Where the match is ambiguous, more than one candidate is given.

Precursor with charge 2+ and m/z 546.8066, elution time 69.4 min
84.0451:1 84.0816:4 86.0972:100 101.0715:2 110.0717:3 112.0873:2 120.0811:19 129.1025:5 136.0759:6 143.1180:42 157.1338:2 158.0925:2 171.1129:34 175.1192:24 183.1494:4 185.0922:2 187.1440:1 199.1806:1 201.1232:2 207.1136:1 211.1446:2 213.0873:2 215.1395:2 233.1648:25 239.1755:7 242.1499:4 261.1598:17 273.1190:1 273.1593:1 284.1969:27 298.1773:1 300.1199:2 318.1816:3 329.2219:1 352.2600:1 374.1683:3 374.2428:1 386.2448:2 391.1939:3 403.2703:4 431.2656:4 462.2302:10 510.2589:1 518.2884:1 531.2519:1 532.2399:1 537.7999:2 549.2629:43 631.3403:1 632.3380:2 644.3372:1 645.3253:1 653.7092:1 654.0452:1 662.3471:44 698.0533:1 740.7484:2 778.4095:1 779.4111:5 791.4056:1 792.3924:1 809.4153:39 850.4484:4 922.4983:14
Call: GILFLSATDR
Probability correct: 99%
Chemical formula: C49H81N13O15; Precursor error: +1.0 ppm; Matched intensity: 85%; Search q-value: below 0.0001; Organism: Myxococcus xanthus; Precursor neutral mass: 1091.599 Da
Fragment ions: 86.0972 Imm-L/I, 112.0873 Imm-R-NH3, 120.0811 Imm-F, 143.1180 a2, 158.0925 y1-NH3, 171.1129 b2, 175.1192 y1, 201.1232 int. LS, 233.1648 int. LF-CO, 261.1598 int. LF, 273.1190 y2-NH3, 284.1969 b3, 374.1683 y3-NH3, 374.2428 int. ILF, 391.1939 y3, 403.2703 a4, 431.2656 b4, 462.2302 y4, 531.2519 y5-H2O, 532.2399 y5-NH3, 537.7999 precursor-H2O^2+, 549.2629 y5, 644.3372 y6-H2O, 645.3253 y6-NH3, 662.3471 y6, 791.4056 y7-H2O, 792.3924 y7-NH3, 809.4153 y7, 922.4983 y8

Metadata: Sample organism: Myxococcus xanthus DK 1622. Digest: trypsin. Analysis was carried out on Q Exactive.